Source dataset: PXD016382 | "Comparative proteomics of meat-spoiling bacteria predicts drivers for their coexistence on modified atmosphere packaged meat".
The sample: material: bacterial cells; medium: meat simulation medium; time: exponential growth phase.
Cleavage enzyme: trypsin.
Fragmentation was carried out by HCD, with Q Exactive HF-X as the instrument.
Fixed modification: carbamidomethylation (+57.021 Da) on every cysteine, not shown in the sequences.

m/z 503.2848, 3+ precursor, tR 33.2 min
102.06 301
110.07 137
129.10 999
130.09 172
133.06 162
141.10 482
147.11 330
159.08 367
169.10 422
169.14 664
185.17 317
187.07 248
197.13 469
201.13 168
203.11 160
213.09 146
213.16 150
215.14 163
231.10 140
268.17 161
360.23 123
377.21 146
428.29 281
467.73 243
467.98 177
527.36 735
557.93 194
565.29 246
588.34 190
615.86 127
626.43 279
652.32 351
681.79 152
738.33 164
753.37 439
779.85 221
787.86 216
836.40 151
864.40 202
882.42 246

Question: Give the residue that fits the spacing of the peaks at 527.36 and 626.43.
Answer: The spacing of 99.07 matches valine (V), whose residue mass is 99.07.

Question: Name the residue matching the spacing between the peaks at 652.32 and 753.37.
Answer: The gap comes to 101.05. The residue that fits is threonine (T), residue mass 101.05.

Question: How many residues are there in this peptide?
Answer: 14 residues long.

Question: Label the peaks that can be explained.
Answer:
147.11,y1 +K
377.21,y3 +TE
565.29,y5 +ST
652.32,y6 +S
753.37,y7 +T
882.42,y8 +E
428.29,b4
527.36,b5 +V
626.43,b6 +V
129.10,y1-H2O
130.09,y1-NH3
864.40,y8-H2O
102.06,immonium E

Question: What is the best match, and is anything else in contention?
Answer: KSLVVVETSSTTEK - 99%